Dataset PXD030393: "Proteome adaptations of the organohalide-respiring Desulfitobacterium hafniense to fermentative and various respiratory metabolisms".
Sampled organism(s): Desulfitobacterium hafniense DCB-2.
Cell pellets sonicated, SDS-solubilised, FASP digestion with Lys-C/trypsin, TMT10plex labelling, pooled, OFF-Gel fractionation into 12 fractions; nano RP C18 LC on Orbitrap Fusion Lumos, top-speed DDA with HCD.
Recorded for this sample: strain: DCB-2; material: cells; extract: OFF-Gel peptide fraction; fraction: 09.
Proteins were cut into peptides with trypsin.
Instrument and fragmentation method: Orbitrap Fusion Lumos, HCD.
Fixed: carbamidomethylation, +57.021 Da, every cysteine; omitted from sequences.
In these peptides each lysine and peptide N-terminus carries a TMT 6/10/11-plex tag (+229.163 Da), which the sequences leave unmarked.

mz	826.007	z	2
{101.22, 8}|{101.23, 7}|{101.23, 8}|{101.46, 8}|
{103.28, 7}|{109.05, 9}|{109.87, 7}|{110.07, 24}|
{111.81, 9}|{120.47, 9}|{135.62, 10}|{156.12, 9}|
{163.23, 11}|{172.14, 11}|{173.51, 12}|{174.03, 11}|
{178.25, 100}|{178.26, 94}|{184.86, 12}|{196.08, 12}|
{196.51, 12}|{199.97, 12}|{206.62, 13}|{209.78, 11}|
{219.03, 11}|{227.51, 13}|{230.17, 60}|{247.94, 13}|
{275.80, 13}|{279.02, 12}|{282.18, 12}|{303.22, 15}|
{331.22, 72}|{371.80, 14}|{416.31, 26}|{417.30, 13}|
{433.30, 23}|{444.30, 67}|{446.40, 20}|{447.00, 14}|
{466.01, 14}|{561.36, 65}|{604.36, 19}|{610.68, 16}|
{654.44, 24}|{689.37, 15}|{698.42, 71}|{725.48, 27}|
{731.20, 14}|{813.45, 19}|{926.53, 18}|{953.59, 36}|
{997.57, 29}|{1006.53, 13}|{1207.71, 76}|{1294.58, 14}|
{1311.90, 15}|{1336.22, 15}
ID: TLPIALDHGAGK
Posterior probability: 0.99
Lower-ranked matches: n/a
Modified residues: only the fixed ones
Elemental formula: C69[13C]8H129N17[15N]2O20
Matched intensity: 51%
Backbone bonds with an ion: 8 of 11
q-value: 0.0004
Species: Desulfitobacterium hafniense
Order taken from the database: P3-I4, G9-A10, G11-K12
Assignments: 433.30 y2+ | 561.36 y4+ | 698.42 y5+ | 813.45 y6+ | 926.53 y7+ | 997.57 y8+ | 1207.71 y10+ | 604.36 y10++ | 331.22 b1+ | 444.30 b2+ | 654.44 b4+ | 725.48 b5+ | 953.59 b7+ | 303.22 a1+ | 416.31 a2+ | 282.18 internal PIA | 110.07 imm(H) | 230.17 whole tag